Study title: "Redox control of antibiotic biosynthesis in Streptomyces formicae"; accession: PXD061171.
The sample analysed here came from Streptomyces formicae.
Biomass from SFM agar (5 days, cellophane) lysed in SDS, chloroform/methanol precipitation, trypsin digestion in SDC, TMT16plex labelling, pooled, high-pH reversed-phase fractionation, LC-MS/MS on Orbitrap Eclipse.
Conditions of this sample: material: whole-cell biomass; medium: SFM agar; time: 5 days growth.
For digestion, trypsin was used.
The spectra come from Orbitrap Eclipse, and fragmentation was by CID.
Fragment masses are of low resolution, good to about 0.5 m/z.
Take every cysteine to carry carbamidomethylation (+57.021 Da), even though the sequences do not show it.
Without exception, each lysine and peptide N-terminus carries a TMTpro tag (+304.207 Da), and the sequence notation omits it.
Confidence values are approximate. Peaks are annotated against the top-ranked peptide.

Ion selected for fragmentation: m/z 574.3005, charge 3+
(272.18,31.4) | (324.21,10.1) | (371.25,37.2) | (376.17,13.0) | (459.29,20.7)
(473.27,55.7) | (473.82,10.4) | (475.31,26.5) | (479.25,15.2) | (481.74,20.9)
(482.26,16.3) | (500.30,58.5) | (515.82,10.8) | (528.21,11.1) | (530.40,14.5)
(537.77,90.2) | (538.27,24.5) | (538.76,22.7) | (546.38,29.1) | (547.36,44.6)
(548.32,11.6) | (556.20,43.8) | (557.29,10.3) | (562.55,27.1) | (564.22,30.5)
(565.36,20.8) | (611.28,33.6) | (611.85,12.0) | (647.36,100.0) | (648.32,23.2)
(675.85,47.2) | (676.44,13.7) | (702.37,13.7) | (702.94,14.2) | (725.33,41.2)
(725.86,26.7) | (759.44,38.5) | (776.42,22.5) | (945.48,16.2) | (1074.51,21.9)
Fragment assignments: 272.18 y2; 371.25 y3; 500.30 y4; 647.36 y5; 324.21 y5++; 776.42 y6; 481.74 y7++; 547.36 b2; 759.44 b4; 945.48 b5; 473.27 b5++; 1074.51 b6; 537.77 b6++; 611.28 b7++; 675.85 b8++; 725.33 b9++; 548.32 b2 isotope; 648.32 y5 isotope
Top candidate: ELPDWEFEVPR
Confidence: secure
PTMs: only the fixed ones
Elemental formula: C74[13C]7H118N16[15N]2O23
Calculated monoisotopic mass: 1719.8793 Da
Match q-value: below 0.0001
Protein: Transcriptional regulator, GntR family domain / Aspartate aminotransferase (KY5_1159c, A0A291Q3V1)
Order not shown by the fragments: E1-L2, P3-D4, P10-R11